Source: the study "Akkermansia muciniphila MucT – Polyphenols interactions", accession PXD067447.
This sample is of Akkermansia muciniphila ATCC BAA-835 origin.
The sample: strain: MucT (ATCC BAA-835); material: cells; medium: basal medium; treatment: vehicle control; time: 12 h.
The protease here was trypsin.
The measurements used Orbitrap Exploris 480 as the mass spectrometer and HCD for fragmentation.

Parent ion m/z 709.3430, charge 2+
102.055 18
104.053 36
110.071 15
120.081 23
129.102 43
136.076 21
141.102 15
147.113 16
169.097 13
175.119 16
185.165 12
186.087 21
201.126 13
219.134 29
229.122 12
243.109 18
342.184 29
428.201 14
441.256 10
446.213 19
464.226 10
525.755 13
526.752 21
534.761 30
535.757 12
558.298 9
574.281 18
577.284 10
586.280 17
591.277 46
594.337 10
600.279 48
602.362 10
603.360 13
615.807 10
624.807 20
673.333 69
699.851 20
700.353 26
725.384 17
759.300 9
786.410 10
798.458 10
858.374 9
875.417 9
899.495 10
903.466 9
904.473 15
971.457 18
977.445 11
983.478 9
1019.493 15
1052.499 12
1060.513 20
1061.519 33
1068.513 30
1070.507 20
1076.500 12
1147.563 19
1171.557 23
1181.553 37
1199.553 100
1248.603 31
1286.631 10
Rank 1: MPLVFHGGSGSELS
Certainty: confident, 99%
Mods: none
Theoretical neutral mass: 1416.6708 Da
Bond coverage: 7 of 13
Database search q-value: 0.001
Protein: Fructose-bisphosphate aldolase (Amuc_0721, B2UQ23)
Protein's organism: Akkermansia muciniphila
Peptide ends: one end was not made by the enzyme
Residues the ladder does not order: P2-L3, F5-H6, G7-G10, L13-S14
Identified fragments: y(2) = 219.134; y(11) = 1076.500; y(13) = 1286.631; b(3) = 342.184; b(4) = 441.256; b(6) = 725.384; b(10) = 983.478; b(11) = 1070.507; b(11)^2+ = 535.757; b(12) = 1199.553; b(12)^2+ = 600.279; y(2)-H2O = 201.126; b(11)-H2O = 1052.499; b(11)-H2O^2+ = 526.752; b(12)-H2O^2+ = 591.277; a(12) = 1171.557; int PLVFH = 594.337; E immonium = 102.055; M immonium = 104.053; H immonium = 110.071; F immonium = 120.081